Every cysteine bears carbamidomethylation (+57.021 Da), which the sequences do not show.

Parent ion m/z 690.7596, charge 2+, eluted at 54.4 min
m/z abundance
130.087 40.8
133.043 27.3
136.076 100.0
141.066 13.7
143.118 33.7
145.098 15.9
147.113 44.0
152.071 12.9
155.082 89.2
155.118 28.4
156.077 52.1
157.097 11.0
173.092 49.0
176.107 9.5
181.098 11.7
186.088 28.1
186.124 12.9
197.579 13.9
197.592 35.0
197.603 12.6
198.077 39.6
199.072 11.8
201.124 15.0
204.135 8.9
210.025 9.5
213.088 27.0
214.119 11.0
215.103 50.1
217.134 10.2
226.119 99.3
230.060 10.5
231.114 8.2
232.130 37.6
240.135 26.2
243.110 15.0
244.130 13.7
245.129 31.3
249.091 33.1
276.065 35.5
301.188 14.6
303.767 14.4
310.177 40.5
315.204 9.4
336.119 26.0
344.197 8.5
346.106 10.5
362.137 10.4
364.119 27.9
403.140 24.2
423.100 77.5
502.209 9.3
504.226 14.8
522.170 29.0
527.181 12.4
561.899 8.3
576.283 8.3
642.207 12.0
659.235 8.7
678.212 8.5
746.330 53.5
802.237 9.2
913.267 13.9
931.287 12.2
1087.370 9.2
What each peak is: 232.130 y2, 249.091 b2, 364.119 b3, 527.181 b4, 642.207 b5, 802.237 b6, 931.287 b7, 214.119 y2-H2O, 215.103 y2-NH3, 346.106 b3-H2O, 913.267 b7-H2O, 133.043 Imm-C(cam), 136.076 Imm-Y
Peptide candidates: {"M[+15.9949]TDYDCEFANV": 0.99}
PTMs: oxidation on M1
Molecular formula: C57H81N13O23S2
Monoisotopic mass: 1379.5010 Da
Intensity explained: 22%
Bond coverage: 7 of 10
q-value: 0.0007
Protein's organism: Equus caballus
Neutral mass: 1379.505 Da
Looks chimeric with: CDM[+15.9949]VLPFVCSH (2+), giving 156.077 y1, 243.110 y2, 276.065 b2, 403.140 y3, 423.100 b3, 502.209 y4, 522.170 b4, 746.330 y6

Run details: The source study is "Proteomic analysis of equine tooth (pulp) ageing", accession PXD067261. The biological material was derived from Equus caballus. Experimental condition: material: dental pulp of cheek tooth; extract: guanidine hydrochloride extract. Peptides were produced with trypsin as the protease. The instrument was Q Exactive HF.